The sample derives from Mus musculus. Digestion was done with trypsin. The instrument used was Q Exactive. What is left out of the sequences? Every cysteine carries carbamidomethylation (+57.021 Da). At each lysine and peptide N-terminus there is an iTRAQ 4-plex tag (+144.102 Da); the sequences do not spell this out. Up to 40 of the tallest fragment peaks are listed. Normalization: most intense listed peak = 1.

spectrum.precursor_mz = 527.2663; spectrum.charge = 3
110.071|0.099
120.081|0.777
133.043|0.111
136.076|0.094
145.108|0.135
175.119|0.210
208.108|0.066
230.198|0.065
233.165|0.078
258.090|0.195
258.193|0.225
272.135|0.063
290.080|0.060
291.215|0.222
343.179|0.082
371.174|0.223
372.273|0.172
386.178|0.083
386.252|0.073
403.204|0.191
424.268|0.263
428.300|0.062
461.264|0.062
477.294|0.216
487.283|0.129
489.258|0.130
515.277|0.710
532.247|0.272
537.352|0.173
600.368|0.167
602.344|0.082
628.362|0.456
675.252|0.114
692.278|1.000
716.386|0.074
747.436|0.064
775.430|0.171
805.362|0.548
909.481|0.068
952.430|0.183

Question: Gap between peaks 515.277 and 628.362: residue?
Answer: Spacing 113.085 -> leucine or isoleucine (L/I), residue mass 113.084.

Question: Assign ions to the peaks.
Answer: {"175.119": "y1 +R", "403.204": "y3 +NN", "532.247": "y4 +E", "692.278": "y5 +C", "805.362": "y6 +I", "952.430": "y7 +F", "258.193": "b1 +L", "515.277": "b3 +PC", "628.362": "b4 +I", "775.430": "b5 +F", "272.135": "y2-NH3", "386.178": "y3-NH3", "675.252": "y5-NH3", "230.198": "a1", "487.283": "a3", "600.368": "a4", "747.436": "a5", "258.090": "internal PC", "290.080": "internal CE", "371.174": "internal PCI", "120.081": "imm F", "133.043": "imm C(cam)", "145.108": "whole tag"}

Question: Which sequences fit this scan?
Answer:
1) LPCIFICENNR: very strong

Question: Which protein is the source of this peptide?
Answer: Pyruvate dehydrogenase E1 component subunit alpha, somatic form, mitochondrial (Pdha1, P35486), residues 216 to 226.

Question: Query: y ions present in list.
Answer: y1, y3, y4, y5, y6 and y7.

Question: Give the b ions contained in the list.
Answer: b1, b3, b4 and b5.